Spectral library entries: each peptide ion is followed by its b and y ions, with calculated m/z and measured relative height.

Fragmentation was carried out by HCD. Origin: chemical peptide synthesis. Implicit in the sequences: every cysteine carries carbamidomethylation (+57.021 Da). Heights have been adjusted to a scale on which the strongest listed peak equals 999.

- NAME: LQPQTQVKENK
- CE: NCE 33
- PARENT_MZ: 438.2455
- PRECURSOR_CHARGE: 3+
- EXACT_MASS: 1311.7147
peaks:
147.113	324 (y1),
242.150	335 (b2),
261.156	148 (y2),
423.738	59 (y7(2+)),
518.293	144 (y4),
536.293	999 (y9(2+)),
617.362	111 (y5),
846.468	462 (y7),
974.527	92 (y8)

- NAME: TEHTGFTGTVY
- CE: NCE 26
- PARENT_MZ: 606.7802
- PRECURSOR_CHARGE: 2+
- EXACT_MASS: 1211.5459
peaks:
182.081	904 (y1),
231.098	22 (b2),
281.150	418 (y2),
368.156	55 (b3),
387.674	29 (b7(2+)),
416.185	32 (b8(2+)),
466.709	252 (b9(2+)),
469.204	48 (b4),
516.243	122 (b10(2+)),
526.226	30 (b5),
673.294	147 (b6),
774.342	139 (b7),
831.363	171 (b8),
932.411	999 (b9),
1031.479	532 (b10)

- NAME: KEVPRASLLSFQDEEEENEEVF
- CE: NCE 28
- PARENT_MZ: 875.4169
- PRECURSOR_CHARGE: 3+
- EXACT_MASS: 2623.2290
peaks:
166.086	999 (y1),
258.145	69 (b2),
265.155	441 (y2),
357.213	119 (b3),
441.264	87 (b8(2+)),
497.806	306 (b9(2+)),
541.322	179 (b10(2+)),
614.856	110 (b11(2+)),
678.885	168 (b12(2+)),
736.399	263 (b13(2+)),
800.920	240 (b14(2+)),
865.441	376 (b15(2+)),
929.963	311 (b16(2+)),
994.484	494 (b17(2+)),
1051.505	404 (b18(2+)),
1116.027	530 (b19(2+)),
1180.548	856 (b20(2+)),
1230.082	184 (b21(2+))

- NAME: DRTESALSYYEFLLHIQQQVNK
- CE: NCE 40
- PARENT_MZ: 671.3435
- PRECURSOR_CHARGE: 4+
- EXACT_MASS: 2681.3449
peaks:
147.113	384 (y1),
261.156	514 (y2),
272.135	39 (b2),
330.651	33 (b6(2+)),
360.224	125 (y3),
373.183	42 (b3),
430.709	63 (b8(2+)),
488.283	57 (y4),
497.775	134 (y8(2+)),
502.226	118 (b4),
554.317	47 (y9(2+)),
589.258	277 (b5),
616.341	86 (y5),
660.295	999 (b6),
684.393	109 (y11(2+)),
744.400	137 (y6),
748.915	120 (y12(2+)),
773.379	377 (b7),
804.413	48 (y20(3+)),
830.446	146 (y13(2+)),
857.484	194 (y7),
860.411	322 (b8),
911.978	39 (y14(2+)),
994.543	266 (y8),
1023.474	182 (b9),
1107.627	92 (y9)